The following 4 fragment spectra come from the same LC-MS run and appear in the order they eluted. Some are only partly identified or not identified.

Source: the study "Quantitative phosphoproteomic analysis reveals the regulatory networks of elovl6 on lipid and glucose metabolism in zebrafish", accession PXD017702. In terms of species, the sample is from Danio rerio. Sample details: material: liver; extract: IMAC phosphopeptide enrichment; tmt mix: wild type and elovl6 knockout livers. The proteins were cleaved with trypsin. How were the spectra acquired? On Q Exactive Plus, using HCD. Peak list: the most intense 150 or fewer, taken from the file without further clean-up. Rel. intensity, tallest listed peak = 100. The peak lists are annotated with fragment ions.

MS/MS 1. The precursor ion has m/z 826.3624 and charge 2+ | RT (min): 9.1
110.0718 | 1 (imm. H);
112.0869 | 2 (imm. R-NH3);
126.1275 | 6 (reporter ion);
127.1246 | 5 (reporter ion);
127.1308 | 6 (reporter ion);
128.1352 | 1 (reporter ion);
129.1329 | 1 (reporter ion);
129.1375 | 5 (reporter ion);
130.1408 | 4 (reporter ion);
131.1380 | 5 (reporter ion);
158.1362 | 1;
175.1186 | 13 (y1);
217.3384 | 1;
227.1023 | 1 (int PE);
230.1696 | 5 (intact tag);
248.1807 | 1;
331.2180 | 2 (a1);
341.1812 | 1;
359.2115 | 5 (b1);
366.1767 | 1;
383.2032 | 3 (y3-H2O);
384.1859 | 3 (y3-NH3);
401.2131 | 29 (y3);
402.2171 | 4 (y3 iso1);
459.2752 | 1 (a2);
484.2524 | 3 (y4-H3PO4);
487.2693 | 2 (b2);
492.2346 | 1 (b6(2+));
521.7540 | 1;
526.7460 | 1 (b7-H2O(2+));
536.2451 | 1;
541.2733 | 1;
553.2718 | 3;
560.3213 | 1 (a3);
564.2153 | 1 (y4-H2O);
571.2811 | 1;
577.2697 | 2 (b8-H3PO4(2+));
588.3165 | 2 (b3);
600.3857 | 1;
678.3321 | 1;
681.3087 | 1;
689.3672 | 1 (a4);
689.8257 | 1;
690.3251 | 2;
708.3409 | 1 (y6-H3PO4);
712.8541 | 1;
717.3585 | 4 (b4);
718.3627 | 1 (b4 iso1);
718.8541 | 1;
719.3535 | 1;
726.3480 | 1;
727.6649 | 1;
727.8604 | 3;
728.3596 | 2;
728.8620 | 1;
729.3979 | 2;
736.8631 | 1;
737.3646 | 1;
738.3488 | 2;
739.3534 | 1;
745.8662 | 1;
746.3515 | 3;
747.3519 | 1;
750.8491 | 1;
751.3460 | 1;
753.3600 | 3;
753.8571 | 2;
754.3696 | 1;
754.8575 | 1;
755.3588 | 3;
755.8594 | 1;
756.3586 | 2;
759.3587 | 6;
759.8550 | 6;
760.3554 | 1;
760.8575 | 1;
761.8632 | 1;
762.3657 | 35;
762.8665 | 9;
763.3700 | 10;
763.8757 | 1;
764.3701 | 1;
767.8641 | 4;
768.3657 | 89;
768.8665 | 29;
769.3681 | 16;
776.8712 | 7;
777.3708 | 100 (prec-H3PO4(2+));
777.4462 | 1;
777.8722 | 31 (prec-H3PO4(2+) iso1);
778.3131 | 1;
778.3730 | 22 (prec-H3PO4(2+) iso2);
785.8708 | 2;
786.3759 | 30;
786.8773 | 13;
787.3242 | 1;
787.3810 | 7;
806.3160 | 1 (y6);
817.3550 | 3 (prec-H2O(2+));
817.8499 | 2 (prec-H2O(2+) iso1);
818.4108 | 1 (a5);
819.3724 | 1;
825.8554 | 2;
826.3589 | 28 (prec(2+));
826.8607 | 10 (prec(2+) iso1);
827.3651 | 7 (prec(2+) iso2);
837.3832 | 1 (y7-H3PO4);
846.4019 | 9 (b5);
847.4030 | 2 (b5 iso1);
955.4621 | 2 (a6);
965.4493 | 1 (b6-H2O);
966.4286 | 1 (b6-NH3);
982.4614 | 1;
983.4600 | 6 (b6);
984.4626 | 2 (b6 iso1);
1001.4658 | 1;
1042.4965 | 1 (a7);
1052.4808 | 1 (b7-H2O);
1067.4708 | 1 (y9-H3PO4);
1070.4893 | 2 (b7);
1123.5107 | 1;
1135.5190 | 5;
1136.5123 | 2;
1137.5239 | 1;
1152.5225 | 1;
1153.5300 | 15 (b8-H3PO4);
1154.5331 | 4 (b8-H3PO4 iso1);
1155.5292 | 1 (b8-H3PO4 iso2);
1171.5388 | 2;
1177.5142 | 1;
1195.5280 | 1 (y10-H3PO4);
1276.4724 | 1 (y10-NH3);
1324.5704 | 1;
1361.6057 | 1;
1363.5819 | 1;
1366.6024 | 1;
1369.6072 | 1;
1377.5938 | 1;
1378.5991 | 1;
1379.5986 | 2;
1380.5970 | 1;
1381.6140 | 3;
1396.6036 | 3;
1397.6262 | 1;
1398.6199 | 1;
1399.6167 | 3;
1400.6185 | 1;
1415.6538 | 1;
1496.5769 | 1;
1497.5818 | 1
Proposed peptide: (+229.16)-EQTEEHST(+79.97)PER [99%]
Modified residues: a TMT 6/10/11-plex tag on the N-terminus and phosphorylation on T8
Precursor neutral mass: 1650.710 Da
Residues the ladder does not order: P9-E10

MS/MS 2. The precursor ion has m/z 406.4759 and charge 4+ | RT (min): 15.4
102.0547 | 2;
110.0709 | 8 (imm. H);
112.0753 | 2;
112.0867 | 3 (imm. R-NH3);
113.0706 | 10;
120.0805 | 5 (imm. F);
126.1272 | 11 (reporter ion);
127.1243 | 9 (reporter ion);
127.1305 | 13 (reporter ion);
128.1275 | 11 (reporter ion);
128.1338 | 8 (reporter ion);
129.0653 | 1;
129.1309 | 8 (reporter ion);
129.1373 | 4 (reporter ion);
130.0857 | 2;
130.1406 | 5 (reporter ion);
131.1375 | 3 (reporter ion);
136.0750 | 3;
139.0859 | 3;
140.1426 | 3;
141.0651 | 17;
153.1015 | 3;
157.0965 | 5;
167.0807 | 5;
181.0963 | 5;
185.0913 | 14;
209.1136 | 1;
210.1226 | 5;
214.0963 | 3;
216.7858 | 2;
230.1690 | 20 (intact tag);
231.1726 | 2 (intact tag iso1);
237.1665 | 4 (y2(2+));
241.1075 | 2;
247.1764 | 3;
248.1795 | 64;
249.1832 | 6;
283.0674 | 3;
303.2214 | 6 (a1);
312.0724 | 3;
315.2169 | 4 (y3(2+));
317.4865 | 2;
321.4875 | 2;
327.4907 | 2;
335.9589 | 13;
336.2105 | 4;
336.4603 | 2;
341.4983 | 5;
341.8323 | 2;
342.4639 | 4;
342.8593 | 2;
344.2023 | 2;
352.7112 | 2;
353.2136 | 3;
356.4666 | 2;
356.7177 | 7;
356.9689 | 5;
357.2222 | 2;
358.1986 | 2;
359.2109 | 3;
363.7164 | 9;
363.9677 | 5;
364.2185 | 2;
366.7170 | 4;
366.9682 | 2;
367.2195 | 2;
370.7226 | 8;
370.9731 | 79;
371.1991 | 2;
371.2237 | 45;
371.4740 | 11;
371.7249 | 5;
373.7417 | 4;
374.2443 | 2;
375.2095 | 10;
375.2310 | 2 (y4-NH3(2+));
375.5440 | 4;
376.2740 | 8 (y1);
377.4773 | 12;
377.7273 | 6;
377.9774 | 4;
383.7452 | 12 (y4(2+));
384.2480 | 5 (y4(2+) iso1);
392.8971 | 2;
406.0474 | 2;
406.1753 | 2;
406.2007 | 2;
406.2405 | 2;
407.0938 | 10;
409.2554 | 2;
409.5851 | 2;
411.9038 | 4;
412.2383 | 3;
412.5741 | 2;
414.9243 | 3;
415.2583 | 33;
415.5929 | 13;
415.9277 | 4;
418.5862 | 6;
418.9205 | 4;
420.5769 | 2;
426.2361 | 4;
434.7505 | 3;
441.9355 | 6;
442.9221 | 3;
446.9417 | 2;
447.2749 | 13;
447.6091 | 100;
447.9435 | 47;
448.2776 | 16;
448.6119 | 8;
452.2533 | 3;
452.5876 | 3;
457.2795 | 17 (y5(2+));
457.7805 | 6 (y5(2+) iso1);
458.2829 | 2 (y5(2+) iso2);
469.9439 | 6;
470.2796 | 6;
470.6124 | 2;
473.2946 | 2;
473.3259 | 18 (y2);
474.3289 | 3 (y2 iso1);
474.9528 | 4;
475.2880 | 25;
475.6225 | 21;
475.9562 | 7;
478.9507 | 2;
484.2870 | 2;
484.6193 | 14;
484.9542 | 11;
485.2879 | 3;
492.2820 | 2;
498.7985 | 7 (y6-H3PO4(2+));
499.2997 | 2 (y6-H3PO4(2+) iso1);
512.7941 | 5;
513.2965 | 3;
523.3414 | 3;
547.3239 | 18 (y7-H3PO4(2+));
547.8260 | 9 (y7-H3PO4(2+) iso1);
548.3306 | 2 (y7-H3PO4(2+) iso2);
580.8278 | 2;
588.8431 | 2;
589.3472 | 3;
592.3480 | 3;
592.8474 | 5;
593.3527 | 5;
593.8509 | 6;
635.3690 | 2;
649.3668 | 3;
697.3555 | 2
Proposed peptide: (+229.16)-TTPT(+79.97)FHRPK(+229.16) [80%] or (+229.16)-TT(+79.97)PTFHRPK(+229.16) [10%]
Precursor neutral mass: 1621.874 Da

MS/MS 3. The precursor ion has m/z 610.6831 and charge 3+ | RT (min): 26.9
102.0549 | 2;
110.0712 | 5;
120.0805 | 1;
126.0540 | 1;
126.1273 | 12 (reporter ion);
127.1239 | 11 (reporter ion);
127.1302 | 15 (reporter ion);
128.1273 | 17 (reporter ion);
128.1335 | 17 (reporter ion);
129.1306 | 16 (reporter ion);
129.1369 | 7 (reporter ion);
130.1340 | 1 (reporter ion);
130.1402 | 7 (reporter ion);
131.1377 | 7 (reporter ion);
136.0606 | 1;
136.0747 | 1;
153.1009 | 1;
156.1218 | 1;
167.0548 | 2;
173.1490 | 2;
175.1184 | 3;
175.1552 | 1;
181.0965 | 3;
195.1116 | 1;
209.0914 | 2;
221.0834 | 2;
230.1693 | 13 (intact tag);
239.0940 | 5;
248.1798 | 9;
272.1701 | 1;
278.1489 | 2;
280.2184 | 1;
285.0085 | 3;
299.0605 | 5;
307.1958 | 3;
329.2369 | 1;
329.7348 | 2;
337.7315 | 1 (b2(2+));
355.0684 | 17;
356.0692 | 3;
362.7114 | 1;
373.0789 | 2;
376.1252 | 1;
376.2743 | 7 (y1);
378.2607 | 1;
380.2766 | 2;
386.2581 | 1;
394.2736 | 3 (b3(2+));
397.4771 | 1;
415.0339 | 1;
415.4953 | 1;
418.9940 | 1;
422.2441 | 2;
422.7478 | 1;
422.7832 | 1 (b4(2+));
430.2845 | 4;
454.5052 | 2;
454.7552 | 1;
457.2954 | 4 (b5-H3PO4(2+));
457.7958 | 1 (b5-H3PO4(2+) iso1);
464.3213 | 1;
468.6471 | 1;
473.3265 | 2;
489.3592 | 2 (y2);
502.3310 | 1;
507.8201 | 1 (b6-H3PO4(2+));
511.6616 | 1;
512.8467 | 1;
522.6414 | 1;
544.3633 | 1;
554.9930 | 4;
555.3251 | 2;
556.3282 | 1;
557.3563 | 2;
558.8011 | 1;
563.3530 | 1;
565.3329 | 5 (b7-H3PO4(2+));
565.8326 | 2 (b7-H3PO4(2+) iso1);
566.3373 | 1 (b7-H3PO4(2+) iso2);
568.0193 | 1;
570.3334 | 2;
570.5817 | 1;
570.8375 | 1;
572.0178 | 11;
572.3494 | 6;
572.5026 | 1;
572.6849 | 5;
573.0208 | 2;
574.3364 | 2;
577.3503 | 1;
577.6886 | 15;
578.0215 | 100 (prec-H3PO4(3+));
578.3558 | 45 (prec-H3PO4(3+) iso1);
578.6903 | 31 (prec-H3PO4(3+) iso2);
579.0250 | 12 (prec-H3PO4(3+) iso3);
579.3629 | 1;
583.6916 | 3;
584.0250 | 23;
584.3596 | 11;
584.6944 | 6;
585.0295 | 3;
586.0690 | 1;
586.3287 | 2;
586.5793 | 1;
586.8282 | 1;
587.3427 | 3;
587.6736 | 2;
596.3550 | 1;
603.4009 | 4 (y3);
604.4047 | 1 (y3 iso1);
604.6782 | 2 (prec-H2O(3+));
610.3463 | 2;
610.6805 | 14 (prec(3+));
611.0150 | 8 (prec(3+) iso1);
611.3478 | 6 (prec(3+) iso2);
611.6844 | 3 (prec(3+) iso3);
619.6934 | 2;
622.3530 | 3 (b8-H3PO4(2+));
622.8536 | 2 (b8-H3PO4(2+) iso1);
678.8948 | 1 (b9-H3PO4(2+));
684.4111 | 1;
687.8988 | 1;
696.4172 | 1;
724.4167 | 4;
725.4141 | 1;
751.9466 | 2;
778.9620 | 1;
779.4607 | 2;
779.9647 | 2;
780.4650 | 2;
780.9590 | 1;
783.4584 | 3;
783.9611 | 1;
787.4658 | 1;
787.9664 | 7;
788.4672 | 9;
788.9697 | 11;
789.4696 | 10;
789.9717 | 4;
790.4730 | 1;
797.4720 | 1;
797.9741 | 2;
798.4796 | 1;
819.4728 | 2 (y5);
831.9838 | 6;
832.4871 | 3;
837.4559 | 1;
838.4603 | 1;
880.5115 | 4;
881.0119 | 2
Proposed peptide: (+229.16)-SK(+229.16)IGS(+79.97)TDNIK(+229.16) [98%]
Modified residues: a TMT 6/10/11-plex tag on the N-terminus, a TMT 6/10/11-plex tag on K2, phosphorylation on S5 and a TMT 6/10/11-plex tag on K10
Precursor neutral mass: 1829.027 Da
Residues the ladder does not order: S1-K2, T6-D7

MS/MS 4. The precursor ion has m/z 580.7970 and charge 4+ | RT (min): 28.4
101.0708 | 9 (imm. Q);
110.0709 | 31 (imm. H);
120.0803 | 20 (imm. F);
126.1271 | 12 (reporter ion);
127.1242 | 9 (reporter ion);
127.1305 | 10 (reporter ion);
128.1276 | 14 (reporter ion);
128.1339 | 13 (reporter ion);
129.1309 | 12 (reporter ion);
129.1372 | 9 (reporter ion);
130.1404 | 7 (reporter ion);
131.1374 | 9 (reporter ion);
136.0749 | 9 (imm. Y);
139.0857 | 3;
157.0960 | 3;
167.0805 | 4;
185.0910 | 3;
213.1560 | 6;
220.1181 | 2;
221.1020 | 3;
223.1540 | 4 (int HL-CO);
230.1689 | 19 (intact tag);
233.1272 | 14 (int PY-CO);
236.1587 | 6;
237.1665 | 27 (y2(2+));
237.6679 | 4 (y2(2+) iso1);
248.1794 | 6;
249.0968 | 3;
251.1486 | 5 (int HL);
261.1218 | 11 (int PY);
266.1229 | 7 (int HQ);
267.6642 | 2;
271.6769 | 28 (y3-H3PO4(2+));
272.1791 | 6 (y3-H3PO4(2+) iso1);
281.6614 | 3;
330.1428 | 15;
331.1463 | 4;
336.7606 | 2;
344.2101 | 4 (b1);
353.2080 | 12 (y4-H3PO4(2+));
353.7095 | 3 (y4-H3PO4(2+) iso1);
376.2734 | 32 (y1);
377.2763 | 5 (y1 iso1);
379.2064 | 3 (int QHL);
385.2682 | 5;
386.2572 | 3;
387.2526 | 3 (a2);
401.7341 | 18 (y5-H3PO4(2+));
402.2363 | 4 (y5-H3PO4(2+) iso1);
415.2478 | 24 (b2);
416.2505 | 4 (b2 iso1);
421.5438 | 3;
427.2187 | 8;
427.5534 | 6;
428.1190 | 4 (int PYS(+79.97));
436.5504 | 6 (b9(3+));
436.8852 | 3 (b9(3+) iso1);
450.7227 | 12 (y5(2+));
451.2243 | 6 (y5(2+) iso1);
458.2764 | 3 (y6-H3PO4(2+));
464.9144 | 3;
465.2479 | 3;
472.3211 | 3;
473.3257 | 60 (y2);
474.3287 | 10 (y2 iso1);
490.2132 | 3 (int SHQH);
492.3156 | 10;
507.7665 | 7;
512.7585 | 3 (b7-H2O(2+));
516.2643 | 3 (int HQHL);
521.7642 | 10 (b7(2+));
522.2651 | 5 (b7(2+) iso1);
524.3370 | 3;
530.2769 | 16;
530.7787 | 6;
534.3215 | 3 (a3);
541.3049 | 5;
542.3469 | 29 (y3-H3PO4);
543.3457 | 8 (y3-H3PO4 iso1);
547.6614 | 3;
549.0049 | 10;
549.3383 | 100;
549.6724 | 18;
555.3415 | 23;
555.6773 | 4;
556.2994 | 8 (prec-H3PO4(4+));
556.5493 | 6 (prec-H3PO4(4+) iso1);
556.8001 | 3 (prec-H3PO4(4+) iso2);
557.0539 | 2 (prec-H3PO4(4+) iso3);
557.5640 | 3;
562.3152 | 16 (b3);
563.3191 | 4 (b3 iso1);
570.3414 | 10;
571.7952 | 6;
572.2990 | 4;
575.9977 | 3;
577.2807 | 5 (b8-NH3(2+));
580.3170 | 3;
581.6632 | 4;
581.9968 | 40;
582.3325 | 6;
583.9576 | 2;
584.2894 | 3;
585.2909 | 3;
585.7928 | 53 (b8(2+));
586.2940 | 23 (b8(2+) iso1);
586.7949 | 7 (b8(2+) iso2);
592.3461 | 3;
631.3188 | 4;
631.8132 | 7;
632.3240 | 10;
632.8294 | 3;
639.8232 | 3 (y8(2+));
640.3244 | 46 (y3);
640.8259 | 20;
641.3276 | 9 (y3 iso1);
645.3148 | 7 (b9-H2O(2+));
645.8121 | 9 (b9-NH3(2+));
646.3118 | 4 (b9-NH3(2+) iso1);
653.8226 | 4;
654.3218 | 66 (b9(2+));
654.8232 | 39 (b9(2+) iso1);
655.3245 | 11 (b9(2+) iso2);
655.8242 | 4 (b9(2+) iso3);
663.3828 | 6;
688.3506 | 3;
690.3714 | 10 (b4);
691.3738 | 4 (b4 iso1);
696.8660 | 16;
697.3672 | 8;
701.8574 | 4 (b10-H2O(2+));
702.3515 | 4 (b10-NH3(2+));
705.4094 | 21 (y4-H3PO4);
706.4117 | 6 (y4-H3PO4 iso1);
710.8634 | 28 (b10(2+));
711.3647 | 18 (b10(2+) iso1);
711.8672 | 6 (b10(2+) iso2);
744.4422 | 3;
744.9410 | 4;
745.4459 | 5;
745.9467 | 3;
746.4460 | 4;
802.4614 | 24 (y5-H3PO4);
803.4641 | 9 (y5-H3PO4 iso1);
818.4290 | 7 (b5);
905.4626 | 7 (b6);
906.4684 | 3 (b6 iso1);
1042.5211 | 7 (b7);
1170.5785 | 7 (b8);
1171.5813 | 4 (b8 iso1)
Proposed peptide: (+229.16)-NAFQQSHQHLPYS(+79.97)PK(+229.16) [99%]
Modified residues: a TMT 6/10/11-plex tag on the N-terminus, phosphorylation on S13 and a TMT 6/10/11-plex tag on K15
Precursor neutral mass: 2319.159 Da
Residues the ladder does not order: P11-Y12